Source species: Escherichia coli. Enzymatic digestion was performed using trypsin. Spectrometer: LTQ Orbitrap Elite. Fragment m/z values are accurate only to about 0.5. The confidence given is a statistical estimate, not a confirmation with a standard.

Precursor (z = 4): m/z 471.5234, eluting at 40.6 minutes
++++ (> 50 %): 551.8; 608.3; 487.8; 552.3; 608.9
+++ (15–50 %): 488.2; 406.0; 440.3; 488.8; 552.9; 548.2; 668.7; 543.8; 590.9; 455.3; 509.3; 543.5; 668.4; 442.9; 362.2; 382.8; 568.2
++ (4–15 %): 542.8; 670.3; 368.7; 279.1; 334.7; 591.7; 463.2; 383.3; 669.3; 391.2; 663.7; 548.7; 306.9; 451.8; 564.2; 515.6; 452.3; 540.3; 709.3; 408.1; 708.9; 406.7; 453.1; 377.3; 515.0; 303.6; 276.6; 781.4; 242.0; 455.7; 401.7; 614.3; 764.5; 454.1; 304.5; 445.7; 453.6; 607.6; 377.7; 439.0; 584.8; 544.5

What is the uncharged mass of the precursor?
Applying (m/z − 1.00728) × 4 yields 1882.064 Da.

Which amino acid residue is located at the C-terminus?
K (lysine).

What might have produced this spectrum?
LKVQAQIQGDEIRVTGK
Assignment confidence: confident, 99%

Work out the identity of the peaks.
y9(2+)	487.8
y10(2+)	551.8
y11(2+)	608.3
y11(3+)	406.0
b5	540.3
b6	668.4
b7	781.4
b8(2+)	455.3
b4-17	452.3
b7-17	764.5